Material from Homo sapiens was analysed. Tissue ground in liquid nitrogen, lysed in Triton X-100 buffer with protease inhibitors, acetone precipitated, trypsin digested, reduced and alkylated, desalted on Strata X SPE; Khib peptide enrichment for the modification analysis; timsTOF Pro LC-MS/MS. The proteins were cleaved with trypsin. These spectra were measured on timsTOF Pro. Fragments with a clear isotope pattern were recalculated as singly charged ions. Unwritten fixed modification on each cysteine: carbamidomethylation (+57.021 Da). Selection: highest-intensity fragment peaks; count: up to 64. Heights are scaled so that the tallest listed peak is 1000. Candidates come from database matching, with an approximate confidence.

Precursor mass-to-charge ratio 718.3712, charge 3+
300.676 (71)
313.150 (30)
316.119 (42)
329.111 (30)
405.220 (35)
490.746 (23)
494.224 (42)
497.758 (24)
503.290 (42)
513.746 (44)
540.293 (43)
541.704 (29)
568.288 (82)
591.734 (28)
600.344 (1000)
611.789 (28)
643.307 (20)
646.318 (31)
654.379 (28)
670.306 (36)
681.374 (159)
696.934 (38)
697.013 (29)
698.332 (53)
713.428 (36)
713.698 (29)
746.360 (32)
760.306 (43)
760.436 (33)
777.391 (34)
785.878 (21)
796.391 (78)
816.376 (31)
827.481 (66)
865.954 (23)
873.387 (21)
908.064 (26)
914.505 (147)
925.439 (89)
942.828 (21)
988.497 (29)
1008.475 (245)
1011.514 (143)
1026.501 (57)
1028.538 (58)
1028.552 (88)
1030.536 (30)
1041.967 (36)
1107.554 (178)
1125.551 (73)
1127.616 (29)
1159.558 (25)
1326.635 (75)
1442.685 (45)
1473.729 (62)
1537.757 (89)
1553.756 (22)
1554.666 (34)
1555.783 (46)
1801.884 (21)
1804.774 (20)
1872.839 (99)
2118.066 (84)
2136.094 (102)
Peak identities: 300.676 -> y5++; 313.150 -> int. PTN; 405.220 -> b3; 503.290 -> y4; 513.746 -> b8++; 540.293 -> a4; 568.288 -> b4; 600.344 -> y5; 611.789 -> b10-NH3++; 681.374 -> b5; 713.428 -> y6; 777.391 -> b13++; 796.391 -> b6; 827.481 -> y7; 865.954 -> y15-H2O++; 914.505 -> y8; 925.439 -> b7; 1008.475 -> b8-H2O; 1011.514 -> y9-NH3; 1026.501 -> b8; 1028.552 -> y9; 1107.554 -> b9-H2O; 1125.551 -> b9; 1127.616 -> y10; 1326.635 -> b11; 1553.756 -> b13
Candidate: (+26.02)-HQLYIDETVNSNIPTNLR (confidence 70%)